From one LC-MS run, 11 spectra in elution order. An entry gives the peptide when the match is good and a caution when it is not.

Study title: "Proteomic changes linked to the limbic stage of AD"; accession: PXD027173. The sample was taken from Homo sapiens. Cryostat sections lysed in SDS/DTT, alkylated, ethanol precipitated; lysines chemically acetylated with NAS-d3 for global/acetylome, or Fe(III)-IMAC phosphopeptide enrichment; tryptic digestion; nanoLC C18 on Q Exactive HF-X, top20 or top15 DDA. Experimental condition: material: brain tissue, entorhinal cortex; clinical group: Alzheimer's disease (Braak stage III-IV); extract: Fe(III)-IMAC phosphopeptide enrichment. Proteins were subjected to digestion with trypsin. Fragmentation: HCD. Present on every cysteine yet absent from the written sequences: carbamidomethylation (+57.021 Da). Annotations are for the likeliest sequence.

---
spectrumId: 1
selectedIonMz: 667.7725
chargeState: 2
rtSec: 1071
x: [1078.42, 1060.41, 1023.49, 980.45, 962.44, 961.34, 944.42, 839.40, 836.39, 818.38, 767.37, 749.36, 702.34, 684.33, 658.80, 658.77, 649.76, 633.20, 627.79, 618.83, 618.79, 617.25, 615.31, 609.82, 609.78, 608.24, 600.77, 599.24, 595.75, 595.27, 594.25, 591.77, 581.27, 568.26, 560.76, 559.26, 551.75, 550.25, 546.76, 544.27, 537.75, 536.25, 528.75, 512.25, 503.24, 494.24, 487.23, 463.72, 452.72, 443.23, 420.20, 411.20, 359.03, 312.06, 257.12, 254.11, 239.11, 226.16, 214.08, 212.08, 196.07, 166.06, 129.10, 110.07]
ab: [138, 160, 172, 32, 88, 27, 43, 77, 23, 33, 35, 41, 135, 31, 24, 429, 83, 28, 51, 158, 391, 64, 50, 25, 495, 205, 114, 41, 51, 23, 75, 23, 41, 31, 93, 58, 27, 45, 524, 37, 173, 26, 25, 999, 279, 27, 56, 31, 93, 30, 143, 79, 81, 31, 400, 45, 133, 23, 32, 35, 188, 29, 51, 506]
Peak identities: y2 (257.12), y4 (443.23), y5 (544.27), y6 (615.31), y7 (702.34), y8 (839.40), y8^2 (420.20), y9^2 (463.72), y10 (1023.49), y10^2 (512.25), y11^2 (595.75), b3 (312.06), b6 (633.20), b11 (1078.42), b12^2 (608.24), y2-H2O (239.11), y7-H2O (684.33), y8-H2O^2 (411.20), y10-H2O^2 (503.24), y11-H3PO4^2 (546.76), b3-H3PO4 (214.08), b10-H2O (961.34), b11-H3PO4 (980.45), b11-H2O (1060.41), b12-H3PO4^2 (559.26), b12-H2O^2 (599.24), parent-H3PO4^2 (618.79), parent-H2O^2 (658.77), internal-PSHSAT (581.27), H immonium (110.07)
Proposed peptide: GSS(+79.97)PSHSATSVHT [confident, 99%]
Chemical formula: C50H80N17O24P
Taxon: Homo sapiens
Neutral mass: 1333.530 Da
Specificity: one end was not made by the enzyme

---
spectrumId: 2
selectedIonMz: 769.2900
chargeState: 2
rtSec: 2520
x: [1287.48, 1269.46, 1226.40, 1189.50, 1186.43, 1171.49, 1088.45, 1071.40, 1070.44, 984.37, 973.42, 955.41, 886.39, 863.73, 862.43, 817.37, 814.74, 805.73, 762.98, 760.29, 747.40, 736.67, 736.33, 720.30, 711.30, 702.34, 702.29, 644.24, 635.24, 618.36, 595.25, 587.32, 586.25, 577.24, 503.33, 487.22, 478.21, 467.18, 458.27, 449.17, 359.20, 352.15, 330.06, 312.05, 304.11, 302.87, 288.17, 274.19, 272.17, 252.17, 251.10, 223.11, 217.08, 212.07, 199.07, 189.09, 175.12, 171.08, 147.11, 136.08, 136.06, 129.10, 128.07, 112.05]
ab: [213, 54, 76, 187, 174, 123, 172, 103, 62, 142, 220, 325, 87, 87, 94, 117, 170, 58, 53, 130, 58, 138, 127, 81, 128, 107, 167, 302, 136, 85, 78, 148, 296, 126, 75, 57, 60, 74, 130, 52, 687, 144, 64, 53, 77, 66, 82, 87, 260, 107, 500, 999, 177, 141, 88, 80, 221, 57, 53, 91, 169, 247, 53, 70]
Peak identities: y1 (175.12), y2 (272.17), y3 (359.20), y4 (458.27), y5 (587.32), y6 (702.34), y7 (817.37), y8 (984.37), y9 (1071.40), y10 (1186.43), y11 (1287.48), y11^2 (644.24), b2 (251.10), b3 (352.15), b4 (467.18), y8-H3PO4 (886.39), y9-H3PO4 (973.42), y9-H3PO4^2 (487.22), y10-H3PO4 (1088.45), y11-H3PO4 (1189.50), y11-H2O (1269.46), y11-H3PO4^2 (595.25), y11-H2O^2 (635.24), b4-H2O (449.17), a2 (223.11), parent-H3PO4^2 (720.30), parent-H2O^2 (760.29), internal-TD-CO (189.09), internal-TD-H2O (199.07), internal-TD (217.08), internal-TDS (304.11), Y immonium (136.08)
Proposed peptide: SYTDSS(+79.97)DDEVSPR [confident, 98%]
Chemical formula: C58H89N16O31P
Taxon: Homo sapiens
Neutral mass: 1536.565 Da
Specificity: one end was not made by the enzyme

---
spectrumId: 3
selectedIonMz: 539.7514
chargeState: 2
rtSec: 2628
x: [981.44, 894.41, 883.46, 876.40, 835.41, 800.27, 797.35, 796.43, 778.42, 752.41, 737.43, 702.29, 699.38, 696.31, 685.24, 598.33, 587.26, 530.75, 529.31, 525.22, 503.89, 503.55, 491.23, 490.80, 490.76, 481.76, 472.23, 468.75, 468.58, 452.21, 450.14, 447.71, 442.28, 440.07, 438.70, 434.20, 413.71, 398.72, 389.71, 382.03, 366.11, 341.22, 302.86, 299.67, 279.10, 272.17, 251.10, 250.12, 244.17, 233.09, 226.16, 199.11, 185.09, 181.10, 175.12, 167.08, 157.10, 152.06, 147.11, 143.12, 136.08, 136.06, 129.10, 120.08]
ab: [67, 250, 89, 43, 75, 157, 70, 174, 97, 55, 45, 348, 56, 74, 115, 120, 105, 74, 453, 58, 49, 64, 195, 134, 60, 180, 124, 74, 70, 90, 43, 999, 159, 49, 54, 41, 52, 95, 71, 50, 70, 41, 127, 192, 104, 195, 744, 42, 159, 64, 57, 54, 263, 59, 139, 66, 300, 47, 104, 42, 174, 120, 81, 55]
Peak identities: y1 (175.12), y5 (529.31), y6 (696.31), y7 (797.35), y8 (894.41), y8^2 (447.71), y9 (981.44), y9^2 (491.23), b2 (185.09), y6-H3PO4 (598.33), y6-H3PO4^2 (299.67), y7-H3PO4 (699.38), y8-H3PO4 (796.43), y8-H2O (876.40), y8-H3PO4^2 (398.72), y8-H2O^2 (438.70), y9-H3PO4 (883.46), b2-H2O (167.08), b5-H3PO4 (452.21), a2 (157.10), parent-H3PO4^2 (490.76), parent-H2O^2 (530.75), internal-PT-H2O (181.10), internal-PT (199.11), internal-PTS(+79.97) (366.11)
Proposed peptide: PSPTS(+79.97)PGSLR [confident, 99%]
Chemical formula: C42H72N13O18P
Taxon: Homo sapiens
Neutral mass: 1077.488 Da
Specificity: one end was not made by the enzyme

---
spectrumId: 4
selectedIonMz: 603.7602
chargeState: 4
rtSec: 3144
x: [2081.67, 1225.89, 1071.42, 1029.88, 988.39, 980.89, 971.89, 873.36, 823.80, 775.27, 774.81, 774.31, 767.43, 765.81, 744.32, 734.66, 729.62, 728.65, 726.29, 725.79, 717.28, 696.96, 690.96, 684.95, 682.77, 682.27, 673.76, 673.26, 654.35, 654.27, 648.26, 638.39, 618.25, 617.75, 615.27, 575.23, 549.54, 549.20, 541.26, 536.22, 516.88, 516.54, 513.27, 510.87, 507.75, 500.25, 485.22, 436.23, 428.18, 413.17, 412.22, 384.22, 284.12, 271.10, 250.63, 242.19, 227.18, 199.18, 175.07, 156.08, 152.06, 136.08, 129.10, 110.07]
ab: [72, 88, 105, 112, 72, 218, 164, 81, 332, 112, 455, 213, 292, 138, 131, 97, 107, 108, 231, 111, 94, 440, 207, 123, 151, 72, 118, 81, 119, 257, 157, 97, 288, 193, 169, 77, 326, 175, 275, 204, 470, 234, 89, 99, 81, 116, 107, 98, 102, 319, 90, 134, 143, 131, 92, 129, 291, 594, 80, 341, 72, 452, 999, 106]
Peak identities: y1 (156.08), y2 (271.10), y4 (500.25), y4^2 (250.63), y5 (615.27), y6 (744.32), y7 (873.36), y8 (988.39), y13^3 (549.20), b2 (227.18), b6 (638.39), b7 (767.43), b7^2 (384.22), y7-H2O^2 (428.18), y9-H3PO4 (1071.42), y9-H3PO4^2 (536.22), y10-H3PO4^2 (617.75), y11-H3PO4^2 (682.27), y12-H3PO4^2 (725.79), y13-H3PO4^2 (774.31), a2 (199.18), internal-PGE (284.12), internal-KPGE (412.22), internal-PGEE (413.17), H immonium (110.07), Y immonium (136.08), y13^3+i (549.54), y10-H3PO4^2+i (618.25)
Proposed peptide: LLKPGEEPSEYT(+79.97)DEEDTKDH [confident, 99%]
Chemical formula: C99H151N24O44P
Taxon: Homo sapiens
Neutral mass: 2411.012 Da
Specificity: one end was not made by the enzyme

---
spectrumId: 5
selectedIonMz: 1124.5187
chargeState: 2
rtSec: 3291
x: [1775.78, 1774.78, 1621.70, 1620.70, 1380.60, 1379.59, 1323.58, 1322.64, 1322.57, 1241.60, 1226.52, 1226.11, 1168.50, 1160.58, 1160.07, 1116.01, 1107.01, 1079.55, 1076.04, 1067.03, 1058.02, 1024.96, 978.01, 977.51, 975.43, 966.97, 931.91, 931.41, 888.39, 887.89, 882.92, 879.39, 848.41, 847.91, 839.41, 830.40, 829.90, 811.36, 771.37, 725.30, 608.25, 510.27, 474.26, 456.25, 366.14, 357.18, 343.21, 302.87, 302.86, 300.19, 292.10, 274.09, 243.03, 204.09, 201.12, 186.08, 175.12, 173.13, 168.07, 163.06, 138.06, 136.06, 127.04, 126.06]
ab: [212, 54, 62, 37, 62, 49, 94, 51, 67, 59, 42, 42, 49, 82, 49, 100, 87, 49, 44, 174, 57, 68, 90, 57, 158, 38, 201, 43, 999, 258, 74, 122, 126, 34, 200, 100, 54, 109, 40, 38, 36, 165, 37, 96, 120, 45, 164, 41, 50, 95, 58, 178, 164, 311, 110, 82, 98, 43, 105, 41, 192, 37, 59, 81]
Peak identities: y1 (175.12), y3 (343.21), y7 (725.30), y12 (1168.50), y14 (1322.57), y15 (1379.59), y18 (1620.70), y20 (1774.78), y20^2 (887.89), y21^2 (931.41), b2 (201.12), b3 (300.19), b5 (474.26), b5-H2O (456.25), a2 (173.13), parent-NH3^2 (1116.01), internal-PGTT (357.18), y14+i (1323.58), y15+i (1380.60), y18+i (1621.70)
Proposed peptide: TVVSSPGPGSGPGPGTTSGASS(+79.97)PAR [leaning, 80%]; TVVSSPGPGSGPGPGTTSGAS(+79.97)SPAR [doubtful, 5%]; another sequence or form [doubtful, 15%]
The site of the modification is ambiguous.
Taxon: Homo sapiens
Neutral mass: 2247.023 Da

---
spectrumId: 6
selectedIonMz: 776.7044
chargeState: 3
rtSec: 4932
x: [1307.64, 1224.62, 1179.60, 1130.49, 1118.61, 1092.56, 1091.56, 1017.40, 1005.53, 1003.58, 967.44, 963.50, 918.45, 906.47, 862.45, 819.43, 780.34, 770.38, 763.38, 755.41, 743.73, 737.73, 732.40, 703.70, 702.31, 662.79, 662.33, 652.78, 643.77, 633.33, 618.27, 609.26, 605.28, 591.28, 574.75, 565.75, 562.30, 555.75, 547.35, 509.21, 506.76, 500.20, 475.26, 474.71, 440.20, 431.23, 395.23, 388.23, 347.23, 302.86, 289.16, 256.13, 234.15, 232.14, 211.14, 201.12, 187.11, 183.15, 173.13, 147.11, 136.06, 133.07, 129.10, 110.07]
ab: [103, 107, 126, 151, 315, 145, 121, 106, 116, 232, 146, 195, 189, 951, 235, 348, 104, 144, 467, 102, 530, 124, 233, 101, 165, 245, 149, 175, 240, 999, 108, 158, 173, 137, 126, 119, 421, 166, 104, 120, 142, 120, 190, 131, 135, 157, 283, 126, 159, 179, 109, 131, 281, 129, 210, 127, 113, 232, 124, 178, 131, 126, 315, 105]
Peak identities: y1 (147.11), y2 (234.15), y6 (662.33), y7 (763.38), y8 (862.45), y9 (963.50), y10 (1091.56), y12 (1307.64), y18^2 (967.44), b2 (211.14), b4 (395.23), y1-H2O (129.10), y18-H3PO4^2 (918.45), b8-H3PO4 (755.41), a2 (183.15), internal-PAS (256.13), y10+i (1092.56)
Proposed peptide: LPPSPPPS(+79.97)PASEQTVTVEEASK [confident, 98%]
Chemical formula: C98H159N24O39P
Taxon: Homo sapiens
Neutral mass: 2327.091 Da
Specificity: one end was not made by the enzyme

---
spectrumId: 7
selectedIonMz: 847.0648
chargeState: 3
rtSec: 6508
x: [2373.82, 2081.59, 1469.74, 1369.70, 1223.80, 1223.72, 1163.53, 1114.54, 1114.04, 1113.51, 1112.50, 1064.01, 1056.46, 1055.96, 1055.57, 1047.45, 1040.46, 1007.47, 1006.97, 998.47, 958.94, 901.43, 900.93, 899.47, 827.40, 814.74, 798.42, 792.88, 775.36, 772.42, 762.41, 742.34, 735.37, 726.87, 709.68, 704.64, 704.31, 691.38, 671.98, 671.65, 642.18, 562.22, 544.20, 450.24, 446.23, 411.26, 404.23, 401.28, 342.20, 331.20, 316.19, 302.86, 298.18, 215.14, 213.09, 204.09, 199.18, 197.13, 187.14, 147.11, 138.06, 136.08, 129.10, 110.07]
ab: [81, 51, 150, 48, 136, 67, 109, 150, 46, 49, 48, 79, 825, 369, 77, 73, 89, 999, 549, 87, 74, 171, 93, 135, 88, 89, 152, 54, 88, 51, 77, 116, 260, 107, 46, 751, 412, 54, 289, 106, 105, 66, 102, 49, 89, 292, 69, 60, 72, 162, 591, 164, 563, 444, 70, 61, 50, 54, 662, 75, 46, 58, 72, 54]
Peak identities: y4 (404.23), y7 (691.38), y8 (762.41), y9 (899.47), y9^2 (450.24), y15 (1469.74), y15^2 (735.37), y16^2 (792.88), y20^2 (1055.96), y21^2 (1112.50), b2 (215.14), b3 (316.19), y17-H3PO4^2 (827.40), y18-H3PO4^2 (900.93), y20-H3PO4^2 (1006.97), y20-NH3^2 (1047.45), y22-H3PO4^2 (1114.04), b2-H2O (197.13), b3-H2O (298.18), b4-H2O (411.26), a2 (187.14), internal-PD (213.09), internal-PDFS(+79.97)D (642.18), H immonium (110.07), y18-H3PO4^2+i (901.43), y20-H3PO4^2+i (1007.47), y20^2+i (1056.46)
Proposed peptide: TITLPDFS(+79.97)DPETGSVHATSVAASR [fairly confident, 90%]
Chemical formula: C105H168N29O42P
Taxon: Homo sapiens
Neutral mass: 2538.173 Da
Specificity: one end was not made by the enzyme

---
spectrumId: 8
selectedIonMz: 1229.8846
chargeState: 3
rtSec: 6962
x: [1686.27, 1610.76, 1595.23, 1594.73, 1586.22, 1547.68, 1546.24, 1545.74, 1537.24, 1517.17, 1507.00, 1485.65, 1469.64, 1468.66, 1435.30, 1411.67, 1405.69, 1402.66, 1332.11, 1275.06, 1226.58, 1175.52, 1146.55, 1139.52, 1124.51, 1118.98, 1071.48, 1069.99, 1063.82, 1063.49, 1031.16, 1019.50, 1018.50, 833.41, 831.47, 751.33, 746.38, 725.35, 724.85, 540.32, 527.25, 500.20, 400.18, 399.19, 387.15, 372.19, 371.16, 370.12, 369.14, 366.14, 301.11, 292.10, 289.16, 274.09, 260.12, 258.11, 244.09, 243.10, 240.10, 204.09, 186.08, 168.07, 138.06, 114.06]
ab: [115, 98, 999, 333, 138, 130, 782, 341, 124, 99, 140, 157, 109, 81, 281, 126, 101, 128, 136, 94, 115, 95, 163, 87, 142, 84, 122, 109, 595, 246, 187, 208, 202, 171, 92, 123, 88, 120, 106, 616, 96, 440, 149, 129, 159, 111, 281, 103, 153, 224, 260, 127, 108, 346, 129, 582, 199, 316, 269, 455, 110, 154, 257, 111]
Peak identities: y2 (289.16), y6 (746.38), y7 (833.41), y9 (1018.50), y10 (1146.55), y9+i (1019.50)
Proposed peptide: YGVPTTSTPYEGPTEEPFSSGGGGSVQGQSSEQLNR [tentative, 60%]; another sequence or form [tentative, 40%]
Neutral mass: 3686.632 Da

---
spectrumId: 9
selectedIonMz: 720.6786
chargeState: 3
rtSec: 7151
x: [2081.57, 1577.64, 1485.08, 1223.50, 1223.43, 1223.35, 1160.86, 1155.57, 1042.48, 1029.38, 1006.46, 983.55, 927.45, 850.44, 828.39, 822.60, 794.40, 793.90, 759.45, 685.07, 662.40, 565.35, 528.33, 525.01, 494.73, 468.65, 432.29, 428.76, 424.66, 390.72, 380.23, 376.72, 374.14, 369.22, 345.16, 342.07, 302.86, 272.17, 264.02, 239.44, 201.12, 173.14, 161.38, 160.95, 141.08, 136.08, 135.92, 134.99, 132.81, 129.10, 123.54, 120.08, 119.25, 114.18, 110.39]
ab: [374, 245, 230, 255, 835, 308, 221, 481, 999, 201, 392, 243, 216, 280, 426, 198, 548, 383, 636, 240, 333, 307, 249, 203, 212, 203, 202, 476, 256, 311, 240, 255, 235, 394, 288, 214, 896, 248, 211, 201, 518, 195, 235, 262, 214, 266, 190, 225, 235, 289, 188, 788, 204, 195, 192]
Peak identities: y2 (272.17), y3 (369.22), y5 (565.35), y6 (662.40), y7 (759.45), y7^2 (380.23), y8^2 (428.76), b3-H2O (345.16), b14-NH3 (1577.64), internal-PEM(+15.99) (374.14), F immonium (120.08)
Proposed peptide: FSQLPEM(+15.99)VMGS(+79.97)PPPPVPPR picked at isotope +1 [tentative, 45%]; FS(+79.97)QLPEMVM(+15.99)GSPPPPVPPR picked at isotope +1 [doubtful, 30%]; FS(+79.97)QLPEM(+15.99)VMGSPPPPVPPR picked at isotope +1 [doubtful, 15%]
The site of the modification is ambiguous.
Taxon: Homo sapiens
Neutral mass: 2159.014 Da (M+1 peak)

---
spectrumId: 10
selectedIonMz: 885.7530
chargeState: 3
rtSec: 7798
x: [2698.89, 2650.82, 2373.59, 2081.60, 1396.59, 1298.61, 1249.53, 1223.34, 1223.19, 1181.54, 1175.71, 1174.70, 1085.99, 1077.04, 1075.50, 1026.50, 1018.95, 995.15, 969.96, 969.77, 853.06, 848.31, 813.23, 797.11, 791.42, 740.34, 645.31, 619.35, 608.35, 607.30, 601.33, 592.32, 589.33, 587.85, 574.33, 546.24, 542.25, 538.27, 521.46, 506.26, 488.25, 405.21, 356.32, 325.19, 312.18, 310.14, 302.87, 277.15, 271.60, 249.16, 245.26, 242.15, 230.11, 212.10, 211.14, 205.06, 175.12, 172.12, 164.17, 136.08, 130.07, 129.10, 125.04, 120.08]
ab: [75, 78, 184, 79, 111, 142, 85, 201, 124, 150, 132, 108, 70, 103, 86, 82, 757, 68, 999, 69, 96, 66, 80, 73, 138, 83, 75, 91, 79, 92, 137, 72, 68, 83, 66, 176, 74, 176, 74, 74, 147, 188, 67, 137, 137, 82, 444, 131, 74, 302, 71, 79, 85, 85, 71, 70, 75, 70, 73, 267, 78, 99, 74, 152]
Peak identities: y1 (175.12), y2 (312.18), y4 (538.27), y11 (1249.53), y12 (1396.59), y18^2 (1018.95), y19^2 (1075.50), b2 (277.15), b3 (405.21), b4 (506.26), b5 (619.35), y5-H3PO4 (607.30), y7-H3PO4 (791.42), y12-H3PO4 (1298.61), y18-H3PO4^2 (969.96), y19-H3PO4^2 (1026.50), y20-H3PO4^2 (1077.04), y21-NH3^2 (1181.54), b4-H2O (488.25), b5-H2O (601.33), a2 (249.16), internal-LP (211.14), internal-QT-H2O (212.10), internal-QT (230.11), internal-LQ (242.15), internal-PLEDS (542.25), F immonium (120.08), Y immonium (136.08)
Proposed peptide: YLQTLPLEDSVFSDSAAIS(+79.97)PEHR [confident, 99%]
Chemical formula: C114H176N29O42P
Taxon: Homo sapiens
Neutral mass: 2654.237 Da
Specificity: one end was not made by the enzyme

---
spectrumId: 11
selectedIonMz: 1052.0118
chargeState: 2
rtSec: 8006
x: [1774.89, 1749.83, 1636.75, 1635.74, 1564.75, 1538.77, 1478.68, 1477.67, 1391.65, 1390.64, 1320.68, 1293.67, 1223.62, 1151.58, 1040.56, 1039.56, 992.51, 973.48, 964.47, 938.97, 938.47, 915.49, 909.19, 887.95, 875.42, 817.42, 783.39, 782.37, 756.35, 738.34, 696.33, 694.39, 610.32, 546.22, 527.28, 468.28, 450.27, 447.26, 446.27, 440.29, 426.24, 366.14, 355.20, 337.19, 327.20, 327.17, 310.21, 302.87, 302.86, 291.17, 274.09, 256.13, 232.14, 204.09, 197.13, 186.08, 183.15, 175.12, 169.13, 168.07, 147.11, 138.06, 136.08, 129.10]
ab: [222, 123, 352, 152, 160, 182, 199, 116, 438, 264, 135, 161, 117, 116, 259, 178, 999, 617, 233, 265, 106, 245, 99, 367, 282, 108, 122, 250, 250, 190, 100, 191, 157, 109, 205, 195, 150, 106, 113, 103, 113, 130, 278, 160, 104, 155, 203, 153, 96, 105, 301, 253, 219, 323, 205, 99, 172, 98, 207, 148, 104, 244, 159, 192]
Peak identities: y1 (175.12), y2 (232.14), y4 (446.27), y6 (694.39), y9 (1039.56), y12 (1390.64), y13 (1477.67), y15 (1635.74), b3 (256.13), b4 (355.20), b5 (468.28), y18-NH3^2 (964.47), b4-H2O (337.19), b5-H2O (450.27), a4 (327.20), a5 (440.29), internal-PVL (310.21), y12+i (1391.65), y13+i (1478.68)
Proposed peptide: SAPVLGTSPSS(+79.97)PTFTFTLGR [fairly confident, 85%]; SAPVLGTSPS(+79.97)SPTFTFTLGR [doubtful, 10%]
The site of the modification is ambiguous.
Chemical formula: C91H144N23O32P
Taxon: Homo sapiens
Neutral mass: 2102.009 Da
Specificity: one end was not made by the enzyme